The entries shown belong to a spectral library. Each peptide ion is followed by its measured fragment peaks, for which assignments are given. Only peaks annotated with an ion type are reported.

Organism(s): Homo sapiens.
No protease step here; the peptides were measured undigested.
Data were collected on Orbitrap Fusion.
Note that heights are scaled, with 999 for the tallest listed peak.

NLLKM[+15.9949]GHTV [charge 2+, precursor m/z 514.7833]
- (1028.5558 | 999) <prec>
- (911.4774 | 20) <b8>
- (801.4276 | 63) <y7>
- (783.4174 | 13) <y7-H2O>
- (737.4298 | 25) <y7-CH4SO>
- (688.3453 | 30) <y6>
- (624.3461 | 20) <y6-CH4SO>
- (560.2502 | 12) <y5>
- (341.2183 | 14) <b3>
- (228.1345 | 29) <b2>
- (219.1342 | 10) <y2>
- (200.1395 | 84) <a2>
- (110.0714 | 14) <immonium H>
- (86.0963 | 37) <immonium L/I>
Assignment confidence: high, 99%

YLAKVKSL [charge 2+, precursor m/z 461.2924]
- (921.5771 | 999) <prec>
- (758.5126 | 30) <y7>
- (703.4503 | 11) <b6>
- (645.4299 | 97) <y6>
- (575.3563 | 12) <b5>
- (574.3933 | 16) <y5>
- (446.2979 | 13) <y4>
- (412.2928 | 16) <internal LAKV>
- (347.2291 | 27) <y3>
- (299.2082 | 14) <internal AKV>
- (277.1551 | 29) <b2>
- (249.1599 | 91) <a2>
- (219.1342 | 13) <y2>
- (136.0755 | 165) <immonium Y>
- (86.0963 | 62) <immonium L/I>
- (84.0808 | 44) <immonium K-NH3>
Assignment confidence: high, 99%

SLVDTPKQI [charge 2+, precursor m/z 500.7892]
- (1000.5695 | 999) <prec>
- (869.4737 | 326) <b8>
- (851.4617 | 21) <b8-H2O>
- (800.4520 | 630) <y7>
- (783.4269 | 76) <y7-NH3>
- (782.4426 | 44) <y7-H2O>
- (741.4132 | 47) <b7>
- (701.3832 | 331) <y6>
- (684.3607 | 21) <y6-NH3>
- (683.3788 | 57) <y6-H2O>
- (586.3533 | 139) <y5>
- (516.2676 | 34) <b5>
- (485.3082 | 191) <y4>
- (415.2190 | 23) <b4>
- (391.7250 | 26) <y7-H2O 2+>
- (388.2556 | 28) <y3>
- (354.2139 | 77) <internal PKQ>
- (327.2028 | 21) <internal TPK>
- (309.1925 | 21) <internal TPK-H2O>
- (300.1924 | 87) <b3>
- (260.1610 | 38) <y2>
- (243.1340 | 42) <y2-NH3>
- (242.1505 | 52) <y2-H2O>
- (226.1552 | 198) <internal PK>
- (215.1030 | 27) <internal VD>
- (201.1238 | 413) <b2>
- (187.1079 | 56) <internal VD-CO>
- (173.1287 | 686) <a2>
- (132.1020 | 91) <y1>
- (101.0708 | 23) <immonium Q>
- (86.0962 | 272) <immonium L/I>
- (84.0808 | 22) <immonium K-NH3>
- (84.0444 | 24) <immonium Q-NH3>
Assignment confidence: high, 99%